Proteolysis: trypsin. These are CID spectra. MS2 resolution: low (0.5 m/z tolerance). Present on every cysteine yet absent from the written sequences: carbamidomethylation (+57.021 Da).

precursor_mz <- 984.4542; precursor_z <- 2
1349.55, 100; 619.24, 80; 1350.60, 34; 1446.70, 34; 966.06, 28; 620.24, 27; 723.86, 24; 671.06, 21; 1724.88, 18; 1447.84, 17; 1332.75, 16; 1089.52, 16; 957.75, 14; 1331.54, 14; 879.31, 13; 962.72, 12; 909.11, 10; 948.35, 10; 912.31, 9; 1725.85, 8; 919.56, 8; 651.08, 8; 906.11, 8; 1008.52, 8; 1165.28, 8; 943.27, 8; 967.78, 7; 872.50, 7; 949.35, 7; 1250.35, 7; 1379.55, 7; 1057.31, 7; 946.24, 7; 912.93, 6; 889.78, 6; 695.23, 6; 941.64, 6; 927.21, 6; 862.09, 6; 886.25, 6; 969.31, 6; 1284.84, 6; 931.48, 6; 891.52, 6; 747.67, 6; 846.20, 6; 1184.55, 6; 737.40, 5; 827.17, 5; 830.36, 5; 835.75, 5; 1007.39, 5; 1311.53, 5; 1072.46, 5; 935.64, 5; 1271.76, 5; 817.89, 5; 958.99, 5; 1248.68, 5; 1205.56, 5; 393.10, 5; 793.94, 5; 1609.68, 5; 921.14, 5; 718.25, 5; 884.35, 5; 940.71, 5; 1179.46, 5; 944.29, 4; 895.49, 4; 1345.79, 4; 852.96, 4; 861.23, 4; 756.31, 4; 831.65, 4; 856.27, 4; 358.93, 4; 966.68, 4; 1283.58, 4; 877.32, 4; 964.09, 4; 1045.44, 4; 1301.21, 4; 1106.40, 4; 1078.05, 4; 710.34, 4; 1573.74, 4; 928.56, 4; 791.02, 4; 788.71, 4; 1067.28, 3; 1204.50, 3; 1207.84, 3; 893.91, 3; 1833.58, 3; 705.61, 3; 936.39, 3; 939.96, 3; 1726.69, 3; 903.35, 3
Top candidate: DYGGEPFIDGQAVPYDPK
Confidence: 99%
Mods: none
Theoretical neutral mass: 1966.8949 Da
Matched intensity: 41%
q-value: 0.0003
Observed mass: 1966.894 Da
Annotated peaks: 1349.55 [y12 or b13] | 619.24 [b6 or y5] | 1446.70 [y13] | 723.86 [y13^2] | 1724.88 [b16] | 1447.84 [y13+i] | 1332.75 [y12-NH3 or b13-NH3] | 1089.52 [y10] | 1331.54 [b13-H2O] | 879.31 [b8] | 1725.85 [b16+i] | 1184.55 [y11-H2O] | 1072.46 [y10-NH3] | 393.10 [b4] | 1609.68 [b15] | 718.25 [y6] | 1179.46 [b11] | 861.23 [b8-H2O]